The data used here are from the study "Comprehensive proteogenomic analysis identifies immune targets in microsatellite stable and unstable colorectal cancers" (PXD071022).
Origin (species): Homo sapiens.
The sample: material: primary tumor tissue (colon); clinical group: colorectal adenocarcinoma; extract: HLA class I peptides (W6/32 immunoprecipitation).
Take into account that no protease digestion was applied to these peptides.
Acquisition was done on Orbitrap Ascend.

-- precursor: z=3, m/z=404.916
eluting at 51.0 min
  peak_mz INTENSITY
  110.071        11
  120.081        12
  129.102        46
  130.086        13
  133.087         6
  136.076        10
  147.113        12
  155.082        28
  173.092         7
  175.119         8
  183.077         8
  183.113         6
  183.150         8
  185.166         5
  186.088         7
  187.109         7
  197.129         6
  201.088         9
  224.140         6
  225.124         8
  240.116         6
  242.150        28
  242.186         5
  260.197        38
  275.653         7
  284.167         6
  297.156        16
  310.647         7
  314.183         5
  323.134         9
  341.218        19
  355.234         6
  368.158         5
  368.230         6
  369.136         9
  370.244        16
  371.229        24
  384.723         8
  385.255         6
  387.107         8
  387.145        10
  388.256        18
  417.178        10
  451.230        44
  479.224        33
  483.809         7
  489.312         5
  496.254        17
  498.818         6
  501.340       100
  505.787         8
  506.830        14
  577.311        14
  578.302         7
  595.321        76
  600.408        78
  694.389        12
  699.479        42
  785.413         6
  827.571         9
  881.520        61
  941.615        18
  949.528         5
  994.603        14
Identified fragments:
y1-H2O 129.102
y1-NH3 130.086
y1 147.113
a2 173.092
b2-H2O 183.077
internal AN 186.088
b2 201.088
internal LQ 242.150
y2-H2O 242.186
y2 260.197
internal ANK 314.183
internal VLQ 341.218
internal LQL 355.234
b4-H2O 368.158
y3-H2O 370.244
y3-NH3 371.229
y3 388.256
b5-H2O 496.254
y4 501.340
y9(2+) 506.830
b6-H2O 595.321
y5 600.408
b7-H2O 694.389
y6 699.479
y7 827.571
y8 941.615
Assignment: EAANKVVLQLK (confidence 0.99)
Modifications: none | Formula: C54H97N15O16 | Monoisotopic mass: 1211.7238 Da | Intensity explained: 59% | From protein: COMM domain-containing protein 8 (COMMD8, Q9NX08) | Organism: Homo sapiens | Precursor neutral mass: 1211.726 Da